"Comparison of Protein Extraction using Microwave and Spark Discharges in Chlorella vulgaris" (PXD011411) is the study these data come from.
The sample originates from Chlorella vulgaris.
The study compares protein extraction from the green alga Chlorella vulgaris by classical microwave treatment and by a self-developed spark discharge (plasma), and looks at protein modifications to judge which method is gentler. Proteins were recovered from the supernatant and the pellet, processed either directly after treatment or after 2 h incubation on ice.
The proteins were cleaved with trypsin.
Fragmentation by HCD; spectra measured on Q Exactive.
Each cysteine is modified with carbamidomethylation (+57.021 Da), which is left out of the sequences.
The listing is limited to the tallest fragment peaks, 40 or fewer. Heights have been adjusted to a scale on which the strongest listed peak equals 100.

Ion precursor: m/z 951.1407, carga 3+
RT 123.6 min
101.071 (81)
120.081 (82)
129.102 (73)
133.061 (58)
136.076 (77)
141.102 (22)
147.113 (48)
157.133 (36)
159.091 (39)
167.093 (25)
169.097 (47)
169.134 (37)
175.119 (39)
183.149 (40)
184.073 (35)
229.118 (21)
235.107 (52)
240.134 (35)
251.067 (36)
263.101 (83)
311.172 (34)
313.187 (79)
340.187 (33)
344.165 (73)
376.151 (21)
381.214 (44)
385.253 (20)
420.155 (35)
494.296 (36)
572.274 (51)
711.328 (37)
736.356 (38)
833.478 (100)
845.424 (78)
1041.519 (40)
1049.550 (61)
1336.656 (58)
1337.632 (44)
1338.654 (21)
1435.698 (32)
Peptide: ALQISM(ox)NAPVM(ox)VEVGTETDPLEIAYK, 0.90
Molecular formula: C124H203N29O43S2
Explained intensity: 52%
Cleavages seen: 8 of 25
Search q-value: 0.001
Protein match: RPB6 homolog (D9Q98_002897, A0A9D4YZK1)
Residues the ladder does not order: A1-Q3, I4-A8, P9-V14, G15-E17, T18-D19, P20-E22, A24-Y25
Assignments: 833.478 = y7; 101.071 = immonium Q; 313.187 = b3; 845.424 = b8; 136.076 = immonium Y; 129.102 = y1-H2O; 344.165 = internal PVM(ox); 1049.550 = y9; 1336.656 = y12; 572.274 = internal PVM(ox)VE; 147.113 = y1; 381.214 = y3; 494.296 = y4; 157.133 = a2; 420.155 = internal SM(ox)NA; 340.187 = internal PLE; 376.151 = internal M(ox)VE